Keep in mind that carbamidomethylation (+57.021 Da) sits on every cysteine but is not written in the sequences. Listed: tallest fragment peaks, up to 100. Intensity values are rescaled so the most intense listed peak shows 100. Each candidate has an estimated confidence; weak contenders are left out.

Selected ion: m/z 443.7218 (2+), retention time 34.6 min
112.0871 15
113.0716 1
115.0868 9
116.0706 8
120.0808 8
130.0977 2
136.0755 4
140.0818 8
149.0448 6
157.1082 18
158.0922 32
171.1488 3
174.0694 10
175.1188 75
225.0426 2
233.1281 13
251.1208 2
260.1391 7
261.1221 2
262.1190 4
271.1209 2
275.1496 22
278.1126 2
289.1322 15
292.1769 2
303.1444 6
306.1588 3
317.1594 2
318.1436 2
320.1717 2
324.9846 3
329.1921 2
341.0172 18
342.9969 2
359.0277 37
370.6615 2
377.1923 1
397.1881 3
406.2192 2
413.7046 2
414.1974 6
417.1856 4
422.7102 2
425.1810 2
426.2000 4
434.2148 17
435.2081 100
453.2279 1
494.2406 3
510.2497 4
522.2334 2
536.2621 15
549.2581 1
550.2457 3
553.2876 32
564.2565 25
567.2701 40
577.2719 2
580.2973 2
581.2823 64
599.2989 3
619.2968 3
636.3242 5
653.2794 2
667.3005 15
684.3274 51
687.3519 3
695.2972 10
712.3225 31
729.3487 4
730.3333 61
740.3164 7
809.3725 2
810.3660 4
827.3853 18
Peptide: RYGGFMR
Probability: 99%
Lower-ranked matches: none
Precursor mass error: +1.2 ppm
Share of listed intensity explained: 70%
From protein: Proenkephalin-A (PENK, P01210)
Protein's organism: Homo sapiens
Observed mass: 885.429 Da
Stretches of unproven order: none
Peak annotations:
parent-NH3++: 435.2081
y1: 175.1188
b5: 581.2823
y6: 730.3333
a6: 684.3274
y5: 567.2701
a5: 553.2876
y1-NH3: 158.0922
b6: 712.3225
b5-NH3: 564.2565
y1-H2O: 157.1082
b4: 434.2148
y2-NH3: 289.1322
Imm-R-NH3: 112.0871
b6-NH3: 695.2972
Imm-F: 120.0808
b2-NH3: 303.1444
Imm-Y: 136.0755
internal-GGF: 262.1190
b4-NH3: 417.1856
y4: 510.2497
y5-NH3: 550.2457
y2: 306.1588
internal-YGG: 278.1126
internal-YGGF: 425.1810
b2: 320.1717
a2: 292.1769
a4: 406.2192
b3: 377.1923
y3: 453.2279

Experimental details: Origin (species): Homo sapiens. Protein cleavage by trypsin. Precursor fragmentation: HCD.